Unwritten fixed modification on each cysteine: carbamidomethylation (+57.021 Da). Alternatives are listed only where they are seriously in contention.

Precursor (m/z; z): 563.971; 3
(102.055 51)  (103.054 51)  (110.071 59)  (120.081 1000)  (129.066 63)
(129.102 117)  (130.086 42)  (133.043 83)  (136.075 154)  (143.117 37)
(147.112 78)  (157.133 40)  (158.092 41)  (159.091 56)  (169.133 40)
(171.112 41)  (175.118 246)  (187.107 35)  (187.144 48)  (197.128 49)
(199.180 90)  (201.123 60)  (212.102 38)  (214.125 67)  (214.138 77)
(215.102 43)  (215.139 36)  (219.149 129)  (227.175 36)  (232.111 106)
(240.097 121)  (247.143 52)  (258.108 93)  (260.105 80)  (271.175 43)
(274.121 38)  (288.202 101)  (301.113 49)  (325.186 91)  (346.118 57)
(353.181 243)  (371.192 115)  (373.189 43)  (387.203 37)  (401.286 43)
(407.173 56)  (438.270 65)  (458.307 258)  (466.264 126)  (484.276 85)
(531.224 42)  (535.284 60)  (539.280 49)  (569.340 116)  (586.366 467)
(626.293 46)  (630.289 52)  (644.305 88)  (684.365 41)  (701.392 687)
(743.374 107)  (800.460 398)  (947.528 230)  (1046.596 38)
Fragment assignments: 102.055: a1 | 120.081: imm F | 133.043: imm C(cam) | 143.117: GL-CO internal | 158.092: y1-NH3 | 171.112: GL internal | 175.118: y1 | 187.107: VD-CO internal | 199.180: LI-CO internal | 215.102: VD internal | 219.149: VF-CO internal | 227.175: LI internal | 232.111: CV-CO internal | 240.097: b2-H2O | 247.143: VF internal | 258.108: b2 | 260.105: CV internal | 271.175: y2-NH3 | 274.121: IC internal | 288.202: y2 | 301.113: DQG internal | 353.181: b3-H2O | 371.192: b3 | 373.189: ICV internal | 387.203: LIC internal | 401.286: y3 | 407.173: CVF internal | 458.307: y4 | 466.264: b4-H2O | 484.276: b4 | 569.340: y5-NH3 | 586.366: y5 | 626.293: b5-H2O | 644.305: b5 | 684.365: y6-NH3 | 701.392: y6 | 743.374: b6 | 800.460: y7 | 947.528: y8 | 1046.596: y9
First choice: EQLICVFVDQGLLR
Confidence: 50%
Alternative assignments: EQIICVFVDQGLLR (prob. 50%)
These differ only by I and L, which have the same mass.

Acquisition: Enzymatic digestion was performed using trypsin.